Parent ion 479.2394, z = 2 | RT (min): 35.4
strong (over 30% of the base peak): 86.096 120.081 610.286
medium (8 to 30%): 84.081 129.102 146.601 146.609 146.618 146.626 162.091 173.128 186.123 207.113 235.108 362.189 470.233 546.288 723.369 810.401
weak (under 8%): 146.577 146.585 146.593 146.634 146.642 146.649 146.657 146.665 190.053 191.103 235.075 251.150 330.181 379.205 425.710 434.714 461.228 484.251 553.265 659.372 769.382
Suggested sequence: FSIGKM[Oxidation]STA
ID confidence: secure
Monoisotopic mass: 956.4637 Da
Mass error: +0.6 ppm
Bonds covered: 6 of 8
Protein: U2 snRNP-associated SURP motif-containing protein (U2SURP, O15042)
Precursor neutral mass: 956.464 Da
Annotated peaks:
191.10 y2
553.27 y5
610.29 y6
723.37 y7
362.19 y7²⁺
810.40 y8
235.11 b2
434.71 b8²⁺
546.29 y6-CH4SO
659.37 y7-CH4SO
330.18 b3-H2O
425.71 b8-H2O²⁺
207.11 a2
470.23 precursor-H2O²⁺
186.12 int GK
235.08 int M[Oxidation]S
84.08 imm(K-NH3)
86.10 imm(L/I)
120.08 imm(F)

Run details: Species: Homo sapiens. These are peptides measured without any protease digest. Spectra from Orbitrap Fusion, fragmentation method HCD.